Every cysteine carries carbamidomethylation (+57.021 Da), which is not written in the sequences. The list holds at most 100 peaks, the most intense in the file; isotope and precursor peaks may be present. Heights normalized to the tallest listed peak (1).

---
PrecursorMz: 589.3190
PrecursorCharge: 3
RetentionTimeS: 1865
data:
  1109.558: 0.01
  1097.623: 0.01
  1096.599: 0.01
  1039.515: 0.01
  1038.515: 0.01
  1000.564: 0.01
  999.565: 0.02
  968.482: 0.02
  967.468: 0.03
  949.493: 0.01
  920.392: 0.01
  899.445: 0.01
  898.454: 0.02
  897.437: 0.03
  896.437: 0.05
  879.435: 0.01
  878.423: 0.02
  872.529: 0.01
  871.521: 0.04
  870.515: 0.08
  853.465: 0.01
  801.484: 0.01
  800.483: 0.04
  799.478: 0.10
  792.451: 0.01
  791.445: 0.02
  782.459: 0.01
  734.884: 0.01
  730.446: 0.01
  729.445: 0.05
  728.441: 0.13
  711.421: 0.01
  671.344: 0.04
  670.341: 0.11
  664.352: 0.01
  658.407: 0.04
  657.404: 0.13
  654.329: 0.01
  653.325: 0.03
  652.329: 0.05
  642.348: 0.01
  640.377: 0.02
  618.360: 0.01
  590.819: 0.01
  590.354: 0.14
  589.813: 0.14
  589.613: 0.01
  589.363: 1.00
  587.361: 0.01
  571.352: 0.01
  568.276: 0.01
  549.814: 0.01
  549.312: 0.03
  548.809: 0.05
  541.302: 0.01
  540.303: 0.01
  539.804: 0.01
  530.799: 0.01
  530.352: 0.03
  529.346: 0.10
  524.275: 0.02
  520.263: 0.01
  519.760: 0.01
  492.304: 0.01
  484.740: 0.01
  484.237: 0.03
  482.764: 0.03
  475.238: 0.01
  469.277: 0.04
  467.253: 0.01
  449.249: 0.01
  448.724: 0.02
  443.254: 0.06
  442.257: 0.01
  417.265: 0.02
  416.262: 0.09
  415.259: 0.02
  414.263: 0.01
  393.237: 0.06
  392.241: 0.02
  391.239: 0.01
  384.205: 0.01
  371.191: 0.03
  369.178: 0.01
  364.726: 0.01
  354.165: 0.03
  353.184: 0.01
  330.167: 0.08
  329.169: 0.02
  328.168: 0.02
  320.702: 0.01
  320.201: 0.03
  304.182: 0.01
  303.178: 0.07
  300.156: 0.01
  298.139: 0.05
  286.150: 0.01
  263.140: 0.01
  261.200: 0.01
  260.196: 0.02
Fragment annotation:
m/z 286.150: y2-NH3
m/z 298.139: int(PEA)
m/z 300.156: int(ELG)
m/z 303.178: y2
m/z 304.182: y2 isotope
m/z 353.184: b3-H2O
m/z 354.165: b3-NH3
m/z 364.726: y6^2
m/z 369.178: int(PEAA)
m/z 371.191: b3
m/z 416.262: y3
m/z 417.265: y3 isotope
m/z 467.253: b4-NH3
m/z 524.275: b5-NH3
m/z 529.346: y4
m/z 530.352: y4 isotope
m/z 539.804: y10-H2O^2
m/z 540.303: y10-H2O^2 isotope
m/z 541.302: b5
m/z 548.809: y10^2
m/z 549.312: y10^2 isotope
m/z 549.814: y10^2 2nd isotope
m/z 568.276: int(PEAAAQ)
m/z 640.377: y5-NH3
m/z 642.348: a6
m/z 652.329: b6-H2O
m/z 657.404: y5
m/z 658.407: y5 isotope
m/z 670.341: b6
m/z 671.344: b6 isotope
m/z 711.421: y6-NH3
m/z 728.441: y6
m/z 729.445: y6 isotope
m/z 730.446: y6 2nd isotope
m/z 782.459: y7-NH3
m/z 799.478: y7
m/z 800.483: y7 isotope
m/z 801.484: y7 2nd isotope
m/z 870.515: y8
m/z 871.521: y8 isotope
m/z 872.529: y8 2nd isotope
m/z 878.423: b8-H2O
m/z 896.437: b8
m/z 897.437: b8 isotope
m/z 967.468: b9
m/z 999.565: y9
m/z 1000.564: y9 isotope
m/z 1038.515: b10
m/z 1039.515: b10 isotope
m/z 1109.558: b11
Peptide call: QLELGEPEAAAQLLQR, probability 99%
PTMs: none
Calculated monoisotopic mass: 1764.9370 Da
Intensity explained: 45%
Cleavages seen: 11 of 15
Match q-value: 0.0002
From protein: Tetratricopeptide repeat protein (MXAN_3218, Q1D7F6)
Species: Myxococcus xanthus
Observed mass: 1764.935 Da
Peptide ends: one end was not made by the enzyme
Residues whose order the peaks leave open: Q1-E3, L4-G5, Q15-R16

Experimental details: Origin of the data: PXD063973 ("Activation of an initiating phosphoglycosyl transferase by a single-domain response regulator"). The sample was sourced from Myxococcus xanthus DK 1622. Experimental condition: strain: DK1622 background; material: cells. Proteins were cut into peptides with trypsin. Acquisition details: instrument Orbitrap Exploris 480, fragmentation HCD.